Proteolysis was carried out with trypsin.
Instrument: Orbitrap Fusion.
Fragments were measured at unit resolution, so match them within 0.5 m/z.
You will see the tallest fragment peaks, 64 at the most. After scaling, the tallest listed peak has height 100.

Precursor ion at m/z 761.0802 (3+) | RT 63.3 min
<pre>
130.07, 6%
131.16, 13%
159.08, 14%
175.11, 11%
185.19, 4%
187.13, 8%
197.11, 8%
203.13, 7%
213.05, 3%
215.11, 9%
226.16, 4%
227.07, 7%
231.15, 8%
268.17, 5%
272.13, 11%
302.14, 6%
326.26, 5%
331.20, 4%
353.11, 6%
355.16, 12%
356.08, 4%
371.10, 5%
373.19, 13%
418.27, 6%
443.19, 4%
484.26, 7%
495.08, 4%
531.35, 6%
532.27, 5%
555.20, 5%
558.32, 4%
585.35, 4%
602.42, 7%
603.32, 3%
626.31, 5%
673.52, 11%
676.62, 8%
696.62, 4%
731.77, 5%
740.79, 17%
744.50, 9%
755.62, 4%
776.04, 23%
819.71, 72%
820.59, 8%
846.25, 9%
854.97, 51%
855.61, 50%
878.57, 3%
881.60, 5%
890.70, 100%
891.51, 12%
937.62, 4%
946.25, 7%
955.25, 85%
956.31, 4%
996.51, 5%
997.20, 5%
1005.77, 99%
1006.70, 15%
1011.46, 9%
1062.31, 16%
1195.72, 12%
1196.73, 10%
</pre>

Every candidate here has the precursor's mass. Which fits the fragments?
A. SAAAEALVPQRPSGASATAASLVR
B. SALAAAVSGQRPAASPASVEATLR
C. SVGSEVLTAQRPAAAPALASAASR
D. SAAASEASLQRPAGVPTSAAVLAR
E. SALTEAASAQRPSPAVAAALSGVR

The peptide is SALTEAASAQRPSPAVAAALSGVR (E). The b and y ion matches total 5 for A, 10 for B, 4 for C, 5 for D and 23 for E.

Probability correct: 0.99
Assigned peaks: 131.16 -> a2; 159.08 -> b2; 175.11 -> y1; 187.13 -> b4(2+); 272.13 -> b3; 331.20 -> y3; 355.16 -> b4-H2O; 373.19 -> b4; 418.27 -> y4; 484.26 -> b5-H2O; 531.35 -> y5; 555.20 -> b6-H2O; 585.35 -> y6-NH3; 602.42 -> y6; 603.32 -> y6 isotope; 626.31 -> b7-H2O; 673.52 -> y7; 676.62 -> y14(2+); 740.79 -> y15(2+); 744.50 -> y8; 776.04 -> y16(2+); 819.71 -> y17(2+); 854.97 -> y18(2+); 881.60 -> y19-H2O(2+); 890.70 -> y19(2+); 955.25 -> y20(2+); 1005.77 -> y21(2+); 1011.46 -> y11; 1062.31 -> y22(2+); 1195.72 -> y13; 1196.73 -> y13 isotope